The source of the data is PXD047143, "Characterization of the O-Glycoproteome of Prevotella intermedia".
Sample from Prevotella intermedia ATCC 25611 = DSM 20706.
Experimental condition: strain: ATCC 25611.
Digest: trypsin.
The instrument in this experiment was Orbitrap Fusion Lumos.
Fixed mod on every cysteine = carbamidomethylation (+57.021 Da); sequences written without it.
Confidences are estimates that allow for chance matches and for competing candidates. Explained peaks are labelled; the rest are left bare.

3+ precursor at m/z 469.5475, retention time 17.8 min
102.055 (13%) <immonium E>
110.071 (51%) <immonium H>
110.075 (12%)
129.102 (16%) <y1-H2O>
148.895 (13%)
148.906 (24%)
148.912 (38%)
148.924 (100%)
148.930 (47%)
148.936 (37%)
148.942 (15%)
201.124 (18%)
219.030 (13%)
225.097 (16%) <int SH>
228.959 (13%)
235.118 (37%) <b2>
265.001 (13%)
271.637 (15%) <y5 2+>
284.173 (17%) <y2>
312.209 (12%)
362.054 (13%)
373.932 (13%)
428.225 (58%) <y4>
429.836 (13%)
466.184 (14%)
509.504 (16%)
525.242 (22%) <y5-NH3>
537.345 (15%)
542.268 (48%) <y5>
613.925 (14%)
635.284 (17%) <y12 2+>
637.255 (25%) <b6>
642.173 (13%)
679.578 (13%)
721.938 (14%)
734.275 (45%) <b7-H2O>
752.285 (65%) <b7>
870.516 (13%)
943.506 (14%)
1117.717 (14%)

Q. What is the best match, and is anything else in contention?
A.
- HPDTGEDLNGSHK [99%]